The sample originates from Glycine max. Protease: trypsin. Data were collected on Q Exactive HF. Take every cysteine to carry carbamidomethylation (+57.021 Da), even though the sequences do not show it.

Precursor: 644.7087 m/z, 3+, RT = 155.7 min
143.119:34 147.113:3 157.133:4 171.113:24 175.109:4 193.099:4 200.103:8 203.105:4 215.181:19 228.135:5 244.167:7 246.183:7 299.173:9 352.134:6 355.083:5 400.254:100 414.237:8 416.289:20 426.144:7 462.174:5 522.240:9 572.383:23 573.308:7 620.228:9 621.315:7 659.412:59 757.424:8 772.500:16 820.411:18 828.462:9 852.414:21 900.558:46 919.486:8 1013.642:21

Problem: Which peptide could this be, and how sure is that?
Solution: AVGYMVAQVLGAISGVGLVK
Reliability: strong, 90%

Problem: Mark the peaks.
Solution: 143.119: a2, 147.113: y1, 171.113: b2, 200.103: int. AQ, 228.135: b3, 246.183: y2, 299.173: int. VAQ, 352.134: int. GYM, 416.289: y4, 522.240: b5, 572.383: y6, 621.315: b6, 659.412: y7, 772.500: y8, 820.411: b8, 900.558: y10, 919.486: b9, 1013.642: y11

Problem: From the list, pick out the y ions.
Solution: y1, y2, y4, y6, y7, y8, y10 and y11.